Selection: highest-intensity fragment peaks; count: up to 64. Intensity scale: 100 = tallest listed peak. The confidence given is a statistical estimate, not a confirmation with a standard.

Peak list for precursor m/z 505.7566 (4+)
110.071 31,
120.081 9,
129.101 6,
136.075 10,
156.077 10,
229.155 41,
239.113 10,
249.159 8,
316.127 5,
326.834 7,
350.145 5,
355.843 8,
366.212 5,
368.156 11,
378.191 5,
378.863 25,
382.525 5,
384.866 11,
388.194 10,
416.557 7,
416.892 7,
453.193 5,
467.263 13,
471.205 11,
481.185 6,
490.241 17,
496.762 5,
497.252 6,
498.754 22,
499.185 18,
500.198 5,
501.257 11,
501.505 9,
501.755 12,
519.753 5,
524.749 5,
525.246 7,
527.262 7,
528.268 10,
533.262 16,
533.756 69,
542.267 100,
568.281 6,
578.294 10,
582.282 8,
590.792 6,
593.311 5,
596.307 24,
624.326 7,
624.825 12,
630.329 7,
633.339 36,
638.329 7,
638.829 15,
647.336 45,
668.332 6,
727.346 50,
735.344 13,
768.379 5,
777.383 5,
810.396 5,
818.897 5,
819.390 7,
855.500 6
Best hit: QQARPSRGDSPIMETHPL (prob. 90%)
PTMs: none
Calculated monoisotopic mass: 2018.9956 Da
Precursor mass error: +0.8 ppm
Intensity explained: 64%
Bond coverage: 8 of 17
Neutral mass: 2018.997 Da
Ions assigned:
  110.071 imm H
  229.155 y2
  239.113 b2-H2O
  350.145 internal-ETH-H2O
  366.212 y3
  368.156 internal-ETH
  467.263 y4
  490.241 b9-NH3^2+
  498.754 b9^2+
  501.257 p-H2O^4+
  501.505 p-NH3^4+
  501.755 p-NH3^4+ isotope
  533.262 b10-H2O^2+
  533.756 b10-NH3^2+
  542.267 b10^2+
  578.294 y5-H2O
  582.282 b11-NH3^2+
  590.792 b11^2+
  596.307 y5
  638.329 b12-H2O^2+
  638.829 b12-NH3^2+
  647.336 b12^2+
  668.332 y12-NH3^2+
  727.346 y6
  768.379 b14-H2O^2+
  777.383 b14^2+
  818.897 b15-H2O^2+
  819.390 b15-NH3^2+

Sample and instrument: Conditions of this sample: run type: standard. Fragmentation technique: HCD. Material: synthetic peptides.